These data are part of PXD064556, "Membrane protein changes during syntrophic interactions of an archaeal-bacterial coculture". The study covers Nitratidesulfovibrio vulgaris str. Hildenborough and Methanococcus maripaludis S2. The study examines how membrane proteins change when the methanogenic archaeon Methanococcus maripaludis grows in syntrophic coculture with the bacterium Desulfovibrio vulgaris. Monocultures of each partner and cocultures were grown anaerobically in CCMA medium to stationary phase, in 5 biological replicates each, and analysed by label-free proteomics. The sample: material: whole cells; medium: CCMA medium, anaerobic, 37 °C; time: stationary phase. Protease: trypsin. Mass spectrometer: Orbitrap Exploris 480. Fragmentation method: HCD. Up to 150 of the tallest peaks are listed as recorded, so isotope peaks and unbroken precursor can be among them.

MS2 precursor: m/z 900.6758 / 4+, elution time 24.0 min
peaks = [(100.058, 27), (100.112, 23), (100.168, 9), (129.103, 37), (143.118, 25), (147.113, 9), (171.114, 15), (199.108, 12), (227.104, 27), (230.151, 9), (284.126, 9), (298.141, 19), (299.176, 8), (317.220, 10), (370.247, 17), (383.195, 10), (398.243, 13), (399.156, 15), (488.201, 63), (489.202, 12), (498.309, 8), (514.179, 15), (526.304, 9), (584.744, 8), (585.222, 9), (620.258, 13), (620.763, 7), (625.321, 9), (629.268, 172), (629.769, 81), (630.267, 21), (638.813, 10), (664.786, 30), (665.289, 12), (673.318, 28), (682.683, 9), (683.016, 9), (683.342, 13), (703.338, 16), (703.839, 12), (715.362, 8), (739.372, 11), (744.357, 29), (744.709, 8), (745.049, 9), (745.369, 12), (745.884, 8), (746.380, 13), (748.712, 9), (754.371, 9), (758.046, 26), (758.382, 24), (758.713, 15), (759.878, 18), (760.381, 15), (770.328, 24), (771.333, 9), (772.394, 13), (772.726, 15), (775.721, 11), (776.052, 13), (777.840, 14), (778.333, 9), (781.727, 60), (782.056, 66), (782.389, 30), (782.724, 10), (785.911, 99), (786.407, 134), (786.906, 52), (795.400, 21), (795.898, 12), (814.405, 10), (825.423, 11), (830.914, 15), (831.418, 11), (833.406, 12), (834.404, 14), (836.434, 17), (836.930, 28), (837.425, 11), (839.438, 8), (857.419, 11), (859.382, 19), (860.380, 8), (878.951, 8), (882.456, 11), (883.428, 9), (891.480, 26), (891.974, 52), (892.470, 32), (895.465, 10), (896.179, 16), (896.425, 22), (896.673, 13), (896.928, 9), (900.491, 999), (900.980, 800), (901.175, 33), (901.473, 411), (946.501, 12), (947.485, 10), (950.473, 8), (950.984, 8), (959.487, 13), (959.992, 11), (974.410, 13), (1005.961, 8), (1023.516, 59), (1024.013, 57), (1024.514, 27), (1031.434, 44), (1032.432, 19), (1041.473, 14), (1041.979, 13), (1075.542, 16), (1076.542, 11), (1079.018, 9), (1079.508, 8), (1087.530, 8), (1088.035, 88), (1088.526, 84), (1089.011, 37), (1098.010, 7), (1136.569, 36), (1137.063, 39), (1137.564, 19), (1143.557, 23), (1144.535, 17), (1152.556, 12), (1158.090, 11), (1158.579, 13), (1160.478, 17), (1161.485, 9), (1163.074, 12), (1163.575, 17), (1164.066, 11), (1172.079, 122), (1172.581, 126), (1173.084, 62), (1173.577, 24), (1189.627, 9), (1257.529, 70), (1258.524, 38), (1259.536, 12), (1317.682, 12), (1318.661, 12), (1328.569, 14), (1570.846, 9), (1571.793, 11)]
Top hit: AVDEARKTFEEELAAKEQPEAPEGDDAGKPGEDA (0.99)
Calculated mass: 3598.6547 Da; Precursor error: +5.4 ppm; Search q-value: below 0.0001; Protein's organism: Nitratidesulfovibrio vulgaris; Measured neutral mass: 3598.674 Da; Residues whose order the peaks leave open: A1-V2, D3-E10, K16-E17, P19-E20, G28-K29, P30-A34
Identified fragments: 143.118: a2+ | 171.114: b2+ | 199.108: internal-PE-CO | 227.104: internal-PE | 284.126: internal-PEG | 298.141: internal-PEA | 383.195: b10+++ | 399.156: internal-PEGD | 488.201: y5+ | 489.202: y5+ M+1 | 514.179: internal-PEGDD | 585.222: internal-PEGDDA | 620.258: y13-H2O++ | 620.763: y13-H2O++ M+1 | 629.268: y13++ | 629.769: y13++ M+1 | 630.267: y13++ M+2 | 638.813: b11++ | 664.786: y14++ | 665.289: y14++ M+1 | 673.318: y7+ | 682.683: b18+++ | 683.016: b18+++ M+1 | 703.338: b12++ | 703.839: b12++ M+1 | 744.357: y8+ | 758.046: b20+++ | 758.382: b20+++ M+1 | 758.713: b20+++ M+2 | 759.878: b13++ | 760.381: b13++ M+1 | 777.840: y16++ | 781.727: b21+++ | 782.056: b21+++ M+1 | 782.389: b21+++ M+2 | 782.724: b21+++ M+3 | 795.400: b14++ | 795.898: b14++ M+1 | 830.914: b15++ | 831.418: b15++ M+1 | 859.382: y9+ | 860.380: y9+ M+1 | 896.179: p-H2O++++ | 896.425: p-NH3++++ | 896.673: p-NH3++++ M+1 | 896.928: p-NH3++++ M+2 | 950.473: b17-H2O++ | 959.487: b17++ | 959.992: b17++ M+1 | 974.410: y10+ | 1005.961: y20++ | 1023.516: b18++ | 1024.013: b18++ M+1 | 1024.514: b18++ M+2 | 1031.434: y11+ | 1032.432: y11+ M+1 | 1041.473: y21++ | 1041.979: y21++ M+1 | 1089.011: y22-H2O++ | 1098.010: y22++ | 1136.569: b20++ | 1137.063: b20++ M+1 | 1137.564: b20++ M+2 | 1160.478: y12+ | 1161.485: y12+ M+1 | 1163.074: b21-H2O++ | 1163.575: b21-H2O++ M+1 | 1172.079: b21++ | 1172.581: b21++ M+1 | 1173.084: b21++ M+2 | 1173.577: b21++ M+3 | 1257.529: y13+ | 1258.524: y13+ M+1 | 1259.536: y13+ M+2 | 1328.569: y14+ | 1571.793: b14-H2O+
Likely also present: KTPGVEIEISGGGSGNGIK/2 at m/z 900.48, with 147.113: y1+ | 230.151: b2+ | 317.220: y3+ | 746.380: y9+ | 946.501: y11+ | 1075.542: y12+